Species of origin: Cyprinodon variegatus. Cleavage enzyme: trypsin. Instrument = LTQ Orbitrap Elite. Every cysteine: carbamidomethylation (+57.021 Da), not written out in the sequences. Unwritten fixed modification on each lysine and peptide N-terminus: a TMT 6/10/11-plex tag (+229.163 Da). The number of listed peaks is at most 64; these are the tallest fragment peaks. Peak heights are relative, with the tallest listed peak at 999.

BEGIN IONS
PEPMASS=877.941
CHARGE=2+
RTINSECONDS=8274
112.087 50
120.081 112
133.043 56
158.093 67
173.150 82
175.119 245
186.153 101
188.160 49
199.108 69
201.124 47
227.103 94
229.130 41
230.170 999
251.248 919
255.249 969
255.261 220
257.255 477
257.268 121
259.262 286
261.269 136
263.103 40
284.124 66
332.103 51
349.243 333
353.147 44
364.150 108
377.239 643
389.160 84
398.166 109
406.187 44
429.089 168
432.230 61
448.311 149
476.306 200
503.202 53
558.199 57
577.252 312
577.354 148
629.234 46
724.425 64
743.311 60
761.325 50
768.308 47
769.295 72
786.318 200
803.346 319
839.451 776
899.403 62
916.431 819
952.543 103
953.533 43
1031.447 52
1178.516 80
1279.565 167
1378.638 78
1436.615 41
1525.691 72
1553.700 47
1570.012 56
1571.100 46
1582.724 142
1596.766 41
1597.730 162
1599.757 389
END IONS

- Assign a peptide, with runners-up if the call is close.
  - FVTFDLPEGNCAR - 99%

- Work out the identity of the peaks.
  112.09 [R-NH3 immonium] | 120.08 [F immonium] | 133.04 [C(cam) immonium] | 158.09 [y1-NH3] | 175.12 [y1] | 199.11 [int PE-CO] | 201.12 [int VT] | 227.10 [int PE] | 229.13 [y2-NH3] | 230.17 [whole tag] | 263.10 [int FD] | 284.12 [int PEG] | 332.10 [int GNC] | 349.24 [a1] | 364.15 [int TFD] | 377.24 [b1] | 389.16 [y3-NH3] | 398.17 [int PEGN] | 406.19 [y3] | 448.31 [a2] | 476.31 [b2] | 503.20 [y4-NH3] | 558.20 [int PEGNC] | 577.25 [y5] | 577.35 [b3] | 629.23 [int PEGNCA] | 724.43 [b4] | 786.32 [y7-NH3] | 803.35 [y7] | 839.45 [b5] | 899.40 [y8-NH3] | 916.43 [y8] | 952.54 [b6] | 1178.52 [y10] | 1279.57 [y11] | 1378.64 [y12]

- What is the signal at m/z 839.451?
  Identity of m/z 839.451: b5 - the first 5 residues (FVTFD), charge 1+.

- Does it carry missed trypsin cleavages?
  None present.

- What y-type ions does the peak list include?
  y1, y3, y5, y7, y8, y10, y11 and y12.